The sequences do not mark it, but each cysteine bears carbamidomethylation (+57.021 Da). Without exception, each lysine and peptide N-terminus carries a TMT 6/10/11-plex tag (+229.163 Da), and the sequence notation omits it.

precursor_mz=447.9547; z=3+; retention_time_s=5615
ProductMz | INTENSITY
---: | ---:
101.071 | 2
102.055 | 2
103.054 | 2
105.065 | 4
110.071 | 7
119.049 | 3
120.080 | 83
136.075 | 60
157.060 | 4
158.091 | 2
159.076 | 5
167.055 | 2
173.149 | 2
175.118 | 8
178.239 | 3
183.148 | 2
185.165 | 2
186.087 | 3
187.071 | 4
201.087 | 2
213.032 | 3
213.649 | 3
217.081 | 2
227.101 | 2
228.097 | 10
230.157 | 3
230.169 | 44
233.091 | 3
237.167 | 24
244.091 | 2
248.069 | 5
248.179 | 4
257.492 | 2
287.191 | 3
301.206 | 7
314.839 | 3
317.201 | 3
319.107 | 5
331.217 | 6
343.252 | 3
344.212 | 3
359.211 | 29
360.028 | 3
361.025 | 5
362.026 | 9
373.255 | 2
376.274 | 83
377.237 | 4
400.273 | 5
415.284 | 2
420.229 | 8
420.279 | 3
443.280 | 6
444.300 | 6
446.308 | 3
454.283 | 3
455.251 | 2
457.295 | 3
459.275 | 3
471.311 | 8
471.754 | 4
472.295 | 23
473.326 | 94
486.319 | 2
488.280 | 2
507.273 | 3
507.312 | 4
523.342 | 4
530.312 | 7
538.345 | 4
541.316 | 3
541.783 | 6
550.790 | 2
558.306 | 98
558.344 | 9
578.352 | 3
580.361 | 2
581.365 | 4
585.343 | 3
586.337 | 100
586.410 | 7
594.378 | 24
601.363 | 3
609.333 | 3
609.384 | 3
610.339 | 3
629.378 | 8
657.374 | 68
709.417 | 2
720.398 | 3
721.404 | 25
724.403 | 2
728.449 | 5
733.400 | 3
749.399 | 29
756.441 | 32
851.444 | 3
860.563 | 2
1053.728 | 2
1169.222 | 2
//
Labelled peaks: 376.274 (y1), 473.326 (y2), 237.167 (y2 2+), 586.410 (y3), 287.191 (b1), 344.212 (b2), 443.280 (b3), 558.306 (b4), 657.374 (b5), 756.441 (b6), 415.284 (a3), 530.312 (a4), 629.378 (a5), 728.449 (a6), 230.169 (tag ion)
Proposed sequence: GGVDVVLPK
Conf.: almost certain
Bond coverage: 8 of 8
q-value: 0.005
Protein: AHNAK nucleoprotein (AHNAK, A0ABI8ARF9)
Observed mass: 1340.842 Da
Residues whose order the peaks leave open: none

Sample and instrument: Sample from Felis catus. Conditions of this sample: material: kidney cortex. The peptides result from digestion with trypsin. These spectra were measured on Orbitrap Fusion Lumos.